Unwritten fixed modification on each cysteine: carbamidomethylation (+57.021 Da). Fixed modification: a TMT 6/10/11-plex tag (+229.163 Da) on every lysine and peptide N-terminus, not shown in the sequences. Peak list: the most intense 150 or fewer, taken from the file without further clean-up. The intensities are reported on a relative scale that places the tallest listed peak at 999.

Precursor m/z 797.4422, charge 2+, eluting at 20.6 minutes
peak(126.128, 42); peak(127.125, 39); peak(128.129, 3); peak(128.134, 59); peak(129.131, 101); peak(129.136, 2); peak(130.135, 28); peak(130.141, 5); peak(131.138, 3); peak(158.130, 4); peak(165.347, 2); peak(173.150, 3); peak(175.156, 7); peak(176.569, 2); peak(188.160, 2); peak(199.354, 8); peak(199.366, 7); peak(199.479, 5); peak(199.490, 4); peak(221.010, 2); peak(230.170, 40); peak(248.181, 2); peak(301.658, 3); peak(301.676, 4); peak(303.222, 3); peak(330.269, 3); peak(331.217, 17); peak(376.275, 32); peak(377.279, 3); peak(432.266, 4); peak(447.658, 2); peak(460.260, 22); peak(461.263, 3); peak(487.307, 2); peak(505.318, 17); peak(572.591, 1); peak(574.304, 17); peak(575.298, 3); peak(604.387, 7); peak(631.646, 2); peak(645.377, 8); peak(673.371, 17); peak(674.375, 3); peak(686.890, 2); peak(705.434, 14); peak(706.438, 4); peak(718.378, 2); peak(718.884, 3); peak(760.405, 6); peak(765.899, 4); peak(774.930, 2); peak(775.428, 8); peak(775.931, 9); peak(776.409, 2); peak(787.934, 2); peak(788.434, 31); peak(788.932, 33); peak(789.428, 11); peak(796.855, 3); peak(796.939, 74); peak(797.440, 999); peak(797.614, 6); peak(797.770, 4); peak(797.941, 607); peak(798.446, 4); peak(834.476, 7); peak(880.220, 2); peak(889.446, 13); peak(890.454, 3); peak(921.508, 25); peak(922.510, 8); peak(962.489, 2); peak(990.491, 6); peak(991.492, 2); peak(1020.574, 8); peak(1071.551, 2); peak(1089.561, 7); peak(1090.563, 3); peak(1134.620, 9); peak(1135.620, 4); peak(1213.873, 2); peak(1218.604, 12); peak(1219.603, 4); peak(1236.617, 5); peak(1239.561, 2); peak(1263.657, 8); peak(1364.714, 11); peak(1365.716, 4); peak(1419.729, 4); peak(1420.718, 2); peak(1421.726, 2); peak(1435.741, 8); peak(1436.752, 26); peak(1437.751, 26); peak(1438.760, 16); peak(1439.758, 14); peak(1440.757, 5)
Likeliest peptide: TENVSETVEK (99%)
Modifications: only the fixed ones
Chemical formula: C62[13C]8H118N14[15N]2O25
Precursor error: +2.2 ppm
Bonds covered: 9 of 9
Source protein: Flavodoxin (DQK91_10335, A0A6P1ZH82)
Precursor neutral mass: 1592.870 Da
Residues whose order the peaks leave open: none
Fragment ions: {"126.128": "tag reporter", "127.125": "tag reporter", "128.129": "tag reporter", "128.134": "tag reporter", "129.131": "tag reporter", "129.136": "tag reporter", "130.135": "tag reporter", "130.141": "tag reporter", "131.138": "tag reporter", "230.170": "cleaved tag", "303.222": "a(1)", "331.217": "b(1)", "376.275": "y(1)", "377.279": "y(1) isotope", "432.266": "a(2)", "460.260": "b(2)", "461.263": "b(2) isotope", "487.307": "y(2)-H2O", "505.318": "y(2)", "574.304": "b(3)", "604.387": "y(3)", "645.377": "a(4)", "673.371": "b(4)", "674.375": "b(4) isotope", "705.434": "y(4)", "706.438": "y(4) isotope", "760.405": "b(5)", "788.434": "precursor-H2O 2+", "788.932": "precursor-NH3 2+", "789.428": "precursor-NH3 2+ isotope", "797.440": "precursor 2+", "797.941": "precursor 2+ isotope", "798.446": "precursor 2+ 2nd isotope", "834.476": "y(5)", "889.446": "b(6)", "890.454": "b(6) isotope", "921.508": "y(6)", "922.510": "y(6) isotope", "990.491": "b(7)", "991.492": "b(7) isotope", "1020.574": "y(7)", "1071.551": "b(8)-H2O", "1089.561": "b(8)", "1090.563": "b(8) isotope", "1134.620": "y(8)", "1135.620": "y(8) isotope", "1218.604": "b(9)", "1219.603": "b(9) isotope", "1263.657": "y(9)"}

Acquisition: The sample derives from Oceanidesulfovibrio marinus. Sample conditions: run type: fraction series; strain: CS1; material: cells. The proteins were cleaved with trypsin. Which instrument and fragmentation? Q Exactive Plus and HCD.